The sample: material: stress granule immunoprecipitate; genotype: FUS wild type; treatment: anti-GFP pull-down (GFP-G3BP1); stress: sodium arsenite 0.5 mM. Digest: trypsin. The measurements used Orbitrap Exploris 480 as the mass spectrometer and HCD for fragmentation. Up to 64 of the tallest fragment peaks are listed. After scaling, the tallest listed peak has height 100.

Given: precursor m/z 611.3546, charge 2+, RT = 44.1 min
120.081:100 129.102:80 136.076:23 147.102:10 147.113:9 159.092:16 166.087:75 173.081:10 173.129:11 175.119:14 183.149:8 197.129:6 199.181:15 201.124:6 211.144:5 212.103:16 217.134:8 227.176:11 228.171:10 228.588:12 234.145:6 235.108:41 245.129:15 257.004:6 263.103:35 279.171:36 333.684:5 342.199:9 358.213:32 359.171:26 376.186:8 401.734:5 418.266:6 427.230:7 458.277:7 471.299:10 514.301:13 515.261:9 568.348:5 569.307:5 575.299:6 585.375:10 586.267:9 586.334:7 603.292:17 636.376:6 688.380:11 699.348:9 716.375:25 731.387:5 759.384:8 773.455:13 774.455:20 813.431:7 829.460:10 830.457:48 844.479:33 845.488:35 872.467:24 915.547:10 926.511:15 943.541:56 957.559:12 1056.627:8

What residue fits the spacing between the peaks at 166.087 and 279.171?
Subtraction gives 113.084, which matches the residue mass of leucine or isoleucine (L/I) (113.084).

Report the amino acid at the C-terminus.
The residue is phenylalanine (F).

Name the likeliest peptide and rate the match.
1. VKPNFPFLLF | 0.98

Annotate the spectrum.
- F immonium, 120.081
- y1, 166.087
- b2-NH3, 211.144
- b2, 228.171
- y2, 279.171
- b6-NH3++, 333.684
- b6++, 342.199
- int. PFL, 358.213
- int. PNF, 359.171
- int. PFLL, 471.299
- b5-NH3, 569.307
- b5, 586.334
- int. PNFPF, 603.292
- y5, 636.376
- int. PNFPFL, 716.375
- b7-NH3, 813.431
- b7, 830.457
- a8, 915.547
- b8-NH3, 926.511
- b8, 943.541
- b9, 1056.627